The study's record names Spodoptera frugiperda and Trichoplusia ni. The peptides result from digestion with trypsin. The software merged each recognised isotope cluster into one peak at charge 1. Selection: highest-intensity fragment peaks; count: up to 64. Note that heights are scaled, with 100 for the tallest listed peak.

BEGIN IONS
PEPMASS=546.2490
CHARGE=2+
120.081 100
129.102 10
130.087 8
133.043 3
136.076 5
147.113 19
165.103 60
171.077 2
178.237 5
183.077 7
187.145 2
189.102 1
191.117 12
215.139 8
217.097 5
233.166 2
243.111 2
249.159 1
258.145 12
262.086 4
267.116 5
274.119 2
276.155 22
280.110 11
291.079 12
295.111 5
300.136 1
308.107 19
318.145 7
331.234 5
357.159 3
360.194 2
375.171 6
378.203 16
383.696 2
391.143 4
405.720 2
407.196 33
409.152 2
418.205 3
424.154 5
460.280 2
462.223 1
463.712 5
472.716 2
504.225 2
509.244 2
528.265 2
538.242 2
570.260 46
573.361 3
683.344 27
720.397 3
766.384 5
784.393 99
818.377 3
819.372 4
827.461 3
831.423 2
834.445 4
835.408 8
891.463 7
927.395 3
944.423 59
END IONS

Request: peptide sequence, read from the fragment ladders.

With m/z 546.2490 and charge 2+, the precursor has a neutral mass of 1090.483 Da.

Take water plus a proton (19.018) as the start and read the y series from the C-terminus:
y1 147.113: +128.095 = K
y2 276.155: +129.042 = E
y3 407.196: +131.041 = M
y4 570.260: +163.064 = Y
y5 683.344: +113.084 = L/I
y6 784.393: +101.049 = T
y7 944.423: +160.030 = C(+57.02)
Taking the last y ion from MH+ leaves 147.07 = F

Start at 1.007 (a proton) and follow the b series from the N-terminus:
b2 308.107: +307.100 = a gap, perhaps C(+57.02) + F
b3 409.152: +101.045 = T

FC(+57.02)TLYMEK, calculated mass 1090.483 Da, is the peptide that was matched. The masses do not tell L from I, so that choice is not read from the ladders.

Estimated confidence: 99%
Identified fragments: 147.113 [y1+ +K], 276.155 [y2+ +E], 407.196 [y3+ +M], 570.260 [y4+ +Y], 683.344 [y5+ +L], 784.393 [y6+ +T], 944.423 [y7+ +C(+57.02)], 472.716 [y7++], 308.107 [b2+ +FC(+57.02)], 409.152 [b3+ +T], 129.102 [y1-H2O+], 130.087 [y1-NH3+], 258.145 [y2-H2O+], 766.384 [y6-H2O+], 383.696 [y6-H2O++], 927.395 [y7-NH3+], 463.712 [y7-H2O++], 391.143 [b3-H2O+], 504.225 [b4-H2O+], 280.110 [a2+], 187.145 [int TL-CO], 215.139 [int TL], 262.086 [int C(+57.02)T], 267.116 [int YM-CO], 295.111 [int YM], 357.159 [int C(+57.02)TL-H2O], 360.194 [int TLY-H2O], 375.171 [int C(+57.02)TL], 378.203 [int TLY], 424.154 [int YME], 509.244 [int TLYM], 120.081 [imm F], 133.043 [imm C(cam)], 136.076 [imm Y]